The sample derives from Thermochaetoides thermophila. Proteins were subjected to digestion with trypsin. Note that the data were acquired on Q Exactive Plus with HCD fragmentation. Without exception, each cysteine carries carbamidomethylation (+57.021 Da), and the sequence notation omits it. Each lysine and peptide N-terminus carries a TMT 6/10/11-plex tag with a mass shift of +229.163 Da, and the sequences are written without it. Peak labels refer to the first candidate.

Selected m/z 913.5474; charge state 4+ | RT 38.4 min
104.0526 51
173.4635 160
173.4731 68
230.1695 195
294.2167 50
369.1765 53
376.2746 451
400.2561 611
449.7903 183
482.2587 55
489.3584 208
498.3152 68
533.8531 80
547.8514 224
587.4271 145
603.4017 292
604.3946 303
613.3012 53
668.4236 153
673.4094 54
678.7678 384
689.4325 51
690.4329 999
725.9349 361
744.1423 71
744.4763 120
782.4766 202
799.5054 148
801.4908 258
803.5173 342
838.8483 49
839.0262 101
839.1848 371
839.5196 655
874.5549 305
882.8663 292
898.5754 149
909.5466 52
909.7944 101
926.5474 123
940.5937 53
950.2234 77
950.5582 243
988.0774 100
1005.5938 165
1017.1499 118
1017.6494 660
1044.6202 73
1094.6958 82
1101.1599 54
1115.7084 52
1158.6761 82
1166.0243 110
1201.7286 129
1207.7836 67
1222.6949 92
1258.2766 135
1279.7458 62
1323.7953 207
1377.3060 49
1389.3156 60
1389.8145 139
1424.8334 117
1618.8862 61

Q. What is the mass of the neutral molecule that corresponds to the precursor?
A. 3650.160 Da, from (m/z − 1.00728) × 4.

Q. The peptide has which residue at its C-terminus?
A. Lysine, symbol K.

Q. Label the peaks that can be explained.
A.
376.2746,y1
489.3584,y2
603.4017,y3
690.4329,y4
803.5173,y5
874.5549,y6
1005.5938,y7
988.0774,y14^2
1044.6202,y15^2
1101.1599,y16^2
1158.6761,y17^2
1222.6949,y18^2
1377.3060,y21^2
587.4271,b1
294.2167,b1^2
799.5054,b3
400.2561,b3^2
898.5754,b4
449.7903,b4^2
498.3152,b5^2
1094.6958,b6
547.8514,b6^2
1207.7836,b7
604.3946,b7^2
668.4236,b8^2
725.9349,b9^2
782.4766,b10^2
839.0262,b11^2
1017.6494,b12^2
678.7678,b12^3
1115.7084,b14^2
744.1423,b14^3
1201.7286,b16^2
801.4908,b16^3
1258.2766,b17^2
839.1848,b17^3
1323.7953,b18^2
882.8663,b18^3
1389.3156,b19^2
926.5474,b19^3
1424.8334,b20^2
950.2234,b20^3
673.4094,y4-17
369.1765,internal PVGD
482.2587,internal PVGDL
613.3012,internal PVGDLM
104.0526,imm(M)
230.1695,whole tag
744.4763,b14^3+i
839.5196,b17^3+i
950.5582,b20^3+i
1389.8145,b19^2+i

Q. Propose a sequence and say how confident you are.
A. KPDVPVLQDLLKPVGDLMMAISNIK 99%

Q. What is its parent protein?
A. Adenylyl cyclase-associated protein (CTHT_0034130, G0S645, Chaetomium thermophilum), residues 138 to 162.